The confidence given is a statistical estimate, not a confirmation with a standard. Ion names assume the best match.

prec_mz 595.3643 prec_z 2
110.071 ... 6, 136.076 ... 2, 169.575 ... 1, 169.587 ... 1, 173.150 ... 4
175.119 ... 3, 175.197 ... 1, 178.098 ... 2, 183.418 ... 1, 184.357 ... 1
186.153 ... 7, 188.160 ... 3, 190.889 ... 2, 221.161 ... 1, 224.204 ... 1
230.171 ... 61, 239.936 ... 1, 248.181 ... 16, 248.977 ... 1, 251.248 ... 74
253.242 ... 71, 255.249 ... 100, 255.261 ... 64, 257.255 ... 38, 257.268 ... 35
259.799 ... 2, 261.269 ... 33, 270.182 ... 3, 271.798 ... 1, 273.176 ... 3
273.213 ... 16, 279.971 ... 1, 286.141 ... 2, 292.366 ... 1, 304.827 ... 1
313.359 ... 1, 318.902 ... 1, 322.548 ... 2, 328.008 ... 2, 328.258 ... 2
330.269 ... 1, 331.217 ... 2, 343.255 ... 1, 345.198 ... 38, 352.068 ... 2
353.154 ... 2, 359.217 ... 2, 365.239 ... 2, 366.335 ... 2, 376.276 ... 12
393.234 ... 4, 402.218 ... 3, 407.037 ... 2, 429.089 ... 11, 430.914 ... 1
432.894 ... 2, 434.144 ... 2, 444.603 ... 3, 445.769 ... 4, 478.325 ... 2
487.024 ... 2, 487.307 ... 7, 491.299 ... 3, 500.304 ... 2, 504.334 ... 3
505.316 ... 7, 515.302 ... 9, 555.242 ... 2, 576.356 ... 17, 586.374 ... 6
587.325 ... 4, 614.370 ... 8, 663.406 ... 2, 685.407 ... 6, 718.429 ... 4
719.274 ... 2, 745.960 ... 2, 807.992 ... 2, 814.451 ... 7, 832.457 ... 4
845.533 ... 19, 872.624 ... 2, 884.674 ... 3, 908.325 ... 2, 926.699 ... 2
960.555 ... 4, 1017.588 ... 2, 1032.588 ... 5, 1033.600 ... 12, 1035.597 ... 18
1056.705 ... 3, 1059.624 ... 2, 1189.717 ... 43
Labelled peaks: y1 +K[TMT6plex] 376.276 | y2 +E 505.316 | y3 +A 576.356 | y6 +GLV 845.533 | b1 +[TMT6plex]-D 345.198 | b2 +G 402.218 | b3 +L 515.302 | b4 +V 614.370 | b5 +A 685.407 | b6 +E 814.451 | a3 487.307 | a4 586.374 | precursor 1189.717 | intact tag 230.171
Proposed peptide: [TMT6plex]-DGLVAEK[TMT6plex]
How sure: 0.95
Could also be: -
Formula: C47[13C]8H94N10[15N]2O16
Precursor error: +1.7 ppm
Intensity explained: 27%
Backbone bonds with an ion: 6 of 6
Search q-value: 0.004
Species: Cyprinodon variegatus
Precursor neutral mass: 1188.714 Da
Stretches of unproven order: none

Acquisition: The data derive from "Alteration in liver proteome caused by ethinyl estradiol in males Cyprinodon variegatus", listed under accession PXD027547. The sample comes from Cyprinodon variegatus. Sample details: run type: fraction series; material: liver; sex: male; TMT mix: 5 ethinyl estradiol 100 ng/L pools and 5 solvent control (DMSO) pools; time: 7 days exposure. The digest was prepared with trypsin. Instrument for these spectra: LTQ Orbitrap Elite.